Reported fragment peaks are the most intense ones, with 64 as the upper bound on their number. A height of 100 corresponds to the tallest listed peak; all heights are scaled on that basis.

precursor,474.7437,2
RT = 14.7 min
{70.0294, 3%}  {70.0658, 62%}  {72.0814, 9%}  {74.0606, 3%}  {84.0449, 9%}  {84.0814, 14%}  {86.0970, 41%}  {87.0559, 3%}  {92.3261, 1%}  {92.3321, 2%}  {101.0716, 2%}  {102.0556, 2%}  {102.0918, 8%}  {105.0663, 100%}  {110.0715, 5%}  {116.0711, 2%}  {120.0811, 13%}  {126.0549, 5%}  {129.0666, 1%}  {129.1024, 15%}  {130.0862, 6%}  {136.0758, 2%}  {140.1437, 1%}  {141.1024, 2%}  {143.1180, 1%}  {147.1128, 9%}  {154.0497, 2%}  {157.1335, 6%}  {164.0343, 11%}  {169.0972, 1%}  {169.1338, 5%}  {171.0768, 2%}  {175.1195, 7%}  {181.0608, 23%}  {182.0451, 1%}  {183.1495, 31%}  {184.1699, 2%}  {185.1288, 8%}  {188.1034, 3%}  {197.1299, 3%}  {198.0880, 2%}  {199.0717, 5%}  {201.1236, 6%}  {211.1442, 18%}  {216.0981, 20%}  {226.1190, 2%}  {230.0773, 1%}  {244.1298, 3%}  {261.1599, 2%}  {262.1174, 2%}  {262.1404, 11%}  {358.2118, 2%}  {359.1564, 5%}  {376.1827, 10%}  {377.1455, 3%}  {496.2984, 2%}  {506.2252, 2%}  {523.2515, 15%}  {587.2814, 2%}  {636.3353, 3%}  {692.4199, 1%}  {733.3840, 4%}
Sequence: SQPIFNDK
Assignment confidence: 99%
Other candidates: -
Modified residues: none
Calculated mass: 947.4712 Da
Precursor mass error: +1.7 ppm
Intensity explained: 48%
Backbone bonds with an ion: 6 of 7
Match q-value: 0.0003
Measured neutral mass: 947.473 Da
Fragment matches: 70.0658 P immonium; 86.0970 L/I immonium; 216.0981 b2; 129.1024 y1-H2O; 523.2515 y4; 84.0814 K-NH3 immonium; 120.0811 F immonium; 262.1404 y2; 376.1827 y3; 147.1128 y1; 84.0449 Q-NH3 immonium; 130.0862 y1-NH3; 199.0717 b2-NH3; 359.1564 y3-NH3; 733.3840 y6; 188.1034 a2; 377.1455 int(FND); 636.3353 y5; 87.0559 N immonium; 244.1298 y2-H2O; 587.2814 int(PIFND); 506.2252 y4-NH3; 198.0880 b2-H2O; 101.0716 Q immonium; 358.2118 int(PIF)

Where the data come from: Digestion protease: trypsin. Fragmentation by HCD.